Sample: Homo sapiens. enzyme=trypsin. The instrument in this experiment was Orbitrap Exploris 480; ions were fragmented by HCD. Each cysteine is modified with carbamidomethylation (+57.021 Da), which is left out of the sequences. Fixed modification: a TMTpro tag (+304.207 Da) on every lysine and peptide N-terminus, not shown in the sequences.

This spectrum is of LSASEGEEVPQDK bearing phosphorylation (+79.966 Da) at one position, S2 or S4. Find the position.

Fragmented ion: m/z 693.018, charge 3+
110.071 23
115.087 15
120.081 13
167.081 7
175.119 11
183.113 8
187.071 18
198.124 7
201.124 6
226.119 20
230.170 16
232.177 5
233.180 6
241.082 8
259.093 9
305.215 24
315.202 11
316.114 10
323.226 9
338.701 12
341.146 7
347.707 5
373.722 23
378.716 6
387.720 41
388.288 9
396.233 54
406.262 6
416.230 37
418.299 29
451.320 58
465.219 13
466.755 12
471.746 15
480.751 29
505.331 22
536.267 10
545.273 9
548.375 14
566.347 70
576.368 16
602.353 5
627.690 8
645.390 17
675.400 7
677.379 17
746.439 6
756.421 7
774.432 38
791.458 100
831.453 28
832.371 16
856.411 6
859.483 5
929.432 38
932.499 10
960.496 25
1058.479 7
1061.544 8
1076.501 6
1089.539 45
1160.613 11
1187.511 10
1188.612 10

The modification resides on S4; written in full, LSAS[Phospho]EGEEVPQDK. b2 at 505.331 and b3 at 576.368: consistent with S4, not with S2.

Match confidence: 99%
Peak labels:
| m/z | ion |
|---|---|
| 451.320 | y1 |
| 566.347 | y2 |
| 347.707 | y3²⁺ |
| 791.458 | y4 |
| 396.233 | y4²⁺ |
| 418.299 | b1 |
| 505.331 | b2 |
| 576.368 | b3 |
| 929.432 | b6 |
| 1058.479 | b7 |
| 1187.511 | b8 |
| 677.379 | y3-NH3 |
| 338.701 | y3-H2O²⁺ |
| 387.720 | y4-NH3²⁺ |
| 645.390 | b4-H3PO4 |
| 774.432 | b5-H3PO4 |
| 831.453 | b6-H3PO4 |
| 960.496 | b7-H3PO4 |
| 1089.539 | b8-H3PO4 |
| 1188.612 | b9-H3PO4 |
| 548.375 | a3 |
| 187.071 | int. EG |
| 198.124 | int. PQ-CO |
| 226.119 | int. PQ |
| 241.082 | int. EE-H2O |
| 259.093 | int. EE |
| 316.114 | int. EGE |
| 341.146 | int. PQD |
| 305.215 | whole tag |